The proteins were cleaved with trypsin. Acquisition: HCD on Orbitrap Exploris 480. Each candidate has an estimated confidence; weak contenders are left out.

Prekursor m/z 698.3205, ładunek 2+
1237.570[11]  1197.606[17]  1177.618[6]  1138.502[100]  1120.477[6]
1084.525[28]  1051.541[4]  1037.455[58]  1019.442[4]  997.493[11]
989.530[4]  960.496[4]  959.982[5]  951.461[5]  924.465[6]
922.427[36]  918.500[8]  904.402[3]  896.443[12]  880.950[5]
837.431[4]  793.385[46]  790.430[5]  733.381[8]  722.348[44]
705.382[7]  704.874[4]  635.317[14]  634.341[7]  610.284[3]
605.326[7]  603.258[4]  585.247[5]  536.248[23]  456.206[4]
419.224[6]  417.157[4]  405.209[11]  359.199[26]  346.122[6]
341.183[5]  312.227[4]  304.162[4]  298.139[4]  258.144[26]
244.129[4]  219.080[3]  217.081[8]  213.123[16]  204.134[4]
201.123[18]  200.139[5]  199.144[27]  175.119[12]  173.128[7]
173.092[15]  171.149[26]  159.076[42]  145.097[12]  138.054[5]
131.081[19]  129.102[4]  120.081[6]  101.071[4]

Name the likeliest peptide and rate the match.
SAVTDEASVMTER
Reliability: very strong, 99%

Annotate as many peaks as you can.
{"y(10)": 1138.502, "y(9)": 1037.455, "y(7)": 793.385, "y(6)": 722.348, "b(2)": 159.076, "y(8)": 922.427, "b(3)": 258.144, "y(4)": 536.248, "a(2)": 131.081, "int(VT)": 201.123, "y(5)": 635.317, "y(1)": 175.119, "y(3)": 405.209, "y(11)": 1237.570, "int(TD)": 217.081, "int(VT-CO)": 173.128, "int(TDE)": 346.122, "b(4)-H2O": 341.183, "b(6)-H2O": 585.247, "b(6)": 603.258, "b(5)-H2O": 456.206, "y(2)": 304.162, "y(9)-H2O": 1019.442, "y(11)-H2O++": 610.284}
Probably mixed in: VVISTYQSVSGAGK (2+, m/z 698.38): b(2) 199.144, y(2) 204.134, b(3) 312.227, y(5) 419.224, y(7) 605.326, y(8) 733.381, y(9) 896.443, y(10) 997.493, y(11) 1084.525, y(12) 1197.606